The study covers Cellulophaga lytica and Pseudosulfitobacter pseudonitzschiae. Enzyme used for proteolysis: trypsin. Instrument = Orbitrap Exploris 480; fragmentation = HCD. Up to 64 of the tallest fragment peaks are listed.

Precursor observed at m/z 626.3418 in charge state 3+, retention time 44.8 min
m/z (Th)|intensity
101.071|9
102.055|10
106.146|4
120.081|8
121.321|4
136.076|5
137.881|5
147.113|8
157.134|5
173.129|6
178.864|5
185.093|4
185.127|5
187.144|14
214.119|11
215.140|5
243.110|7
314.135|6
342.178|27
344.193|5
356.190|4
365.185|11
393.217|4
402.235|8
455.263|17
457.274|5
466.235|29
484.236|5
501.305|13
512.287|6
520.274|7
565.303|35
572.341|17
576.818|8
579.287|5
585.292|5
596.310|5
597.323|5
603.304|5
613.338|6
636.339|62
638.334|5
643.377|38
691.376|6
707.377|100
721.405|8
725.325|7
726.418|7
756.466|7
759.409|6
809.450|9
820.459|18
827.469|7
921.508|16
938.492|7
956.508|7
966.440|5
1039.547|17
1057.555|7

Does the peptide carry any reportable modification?
Yes, it carries oxidation on M16.

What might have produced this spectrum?
1. VNQIGTLTETIAAVTM(+15.99)AK 0.99

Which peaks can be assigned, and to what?
101.071: imm Q
102.055: imm E
147.113: y1+
157.134: internal-IA-CO
185.127: internal-IA
187.144: internal-TL-CO
214.119: b2+
215.140: internal-TL
243.110: internal-NQ
342.178: b3+
365.185: y3+
402.235: y4-CH4SO+
455.263: b4+
466.235: y4+
501.305: y5-CH4SO+
512.287: b5+
565.303: y5+
572.341: y6-CH4SO+
596.310: b6-NH3+
613.338: b6+
636.339: y6+
643.377: y7-CH4SO+
707.377: y7+
726.418: b7+
756.466: y8-CH4SO+
809.450: b8-H2O+
820.459: y8+
827.469: b8+
921.508: y9+
938.492: b9-H2O+
956.508: b9+
1039.547: b10-H2O+
1057.555: b10+

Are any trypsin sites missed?
No site was missed.

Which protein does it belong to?
Enolase (eno, F0RF21, Cellulophaga lytica), residues 342 to 359.

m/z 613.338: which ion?
m/z 613.338 is due to b6+, that is, the first 6 residues (VNQIGT), charge 1+.

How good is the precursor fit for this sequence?
The calculated m/z is 626.3398, so the error is +3.2 ppm.